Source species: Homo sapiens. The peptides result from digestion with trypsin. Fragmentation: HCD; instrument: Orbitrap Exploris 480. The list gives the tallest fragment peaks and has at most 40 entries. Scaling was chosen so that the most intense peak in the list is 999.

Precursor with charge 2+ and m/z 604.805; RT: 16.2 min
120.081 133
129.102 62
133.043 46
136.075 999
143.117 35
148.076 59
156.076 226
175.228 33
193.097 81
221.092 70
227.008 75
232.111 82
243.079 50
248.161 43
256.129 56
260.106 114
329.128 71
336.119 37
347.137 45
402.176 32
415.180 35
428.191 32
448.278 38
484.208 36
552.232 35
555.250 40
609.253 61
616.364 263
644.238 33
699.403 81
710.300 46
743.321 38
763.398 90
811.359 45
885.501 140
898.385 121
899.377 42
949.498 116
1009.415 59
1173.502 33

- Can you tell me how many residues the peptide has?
  The peptide is 11 residues long.

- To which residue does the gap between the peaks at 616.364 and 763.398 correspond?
  The gap is 147.034, which matches methionine (M) with oxidation, residue mass 147.035.

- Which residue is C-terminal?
  K, lysine.

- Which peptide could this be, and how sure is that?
  VC(cam)SVM(ox)PASITK - 0.99

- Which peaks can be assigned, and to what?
  y2 +TK (248.161), y4 +SI (448.278), y6 +PA (616.364), y7 +M(ox) (763.398), y9 +SV (949.498), b2 +VC(cam) (260.106), b3 +S (347.137), y1-H2O (129.102), y7-CH4SO (699.403), y9-CH4SO (885.501), b3-H2O (329.128), b4-H2O (428.191), b7-H2O (743.321), a2 (232.111), int. PAS (256.129), imm C(cam) (133.043)

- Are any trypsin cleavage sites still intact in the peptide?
  Zero.

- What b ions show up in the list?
  b2 and b3.

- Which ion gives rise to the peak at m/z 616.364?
  m/z 616.364: y6, the last 6 residues (PASITK), charge 1+.